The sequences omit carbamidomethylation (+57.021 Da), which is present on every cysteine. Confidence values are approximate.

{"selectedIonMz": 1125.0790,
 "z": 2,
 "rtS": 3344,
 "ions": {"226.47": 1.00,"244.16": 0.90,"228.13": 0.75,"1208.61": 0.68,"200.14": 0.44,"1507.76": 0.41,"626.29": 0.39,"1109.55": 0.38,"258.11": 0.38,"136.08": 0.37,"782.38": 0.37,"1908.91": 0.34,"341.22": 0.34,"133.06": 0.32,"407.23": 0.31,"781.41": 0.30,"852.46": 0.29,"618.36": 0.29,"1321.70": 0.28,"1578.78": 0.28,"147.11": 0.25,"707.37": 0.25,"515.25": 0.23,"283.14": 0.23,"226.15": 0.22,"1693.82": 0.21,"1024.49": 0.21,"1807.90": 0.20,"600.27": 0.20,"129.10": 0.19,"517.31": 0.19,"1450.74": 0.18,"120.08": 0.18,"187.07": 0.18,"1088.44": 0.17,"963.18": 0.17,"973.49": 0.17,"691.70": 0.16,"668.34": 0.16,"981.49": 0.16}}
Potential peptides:
1) NIITNDAGEIVQEAYTTLAGR | firm
Modifications: none | Formula: C96H157N27O35 | Calculated mass: 2248.1335 Da | Error: +4.4 ppm | Explained intensity: 57% | Bond coverage: 15 of 20 | Residues the ladder does not order: N1-I2, T17-R21
Annotation:
Imm-Y	136.08
int DA	187.07
a2	200.14
b2	228.13
int QE	258.11
b3	341.22
y5	517.31
y6	618.36
y7	781.41
b8-NH3	782.38
y8	852.46
y9	981.49
b10-NH3	1024.49
y10	1109.55
y11	1208.61
y12	1321.70
y13	1450.74
y14	1507.76
y15	1578.78
y16	1693.82
y17	1807.90
y18	1908.91

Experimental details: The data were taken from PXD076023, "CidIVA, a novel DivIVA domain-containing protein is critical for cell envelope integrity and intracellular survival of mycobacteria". Experimental condition: organism: Mycobacterium smegmatis; material: cell lysate immunoprecipitate; treatment: anti-FLAG pull-down; time: 12 h growth. Protease used: trypsin. The instrument was orbitrap, and the fragmentation method was HCD.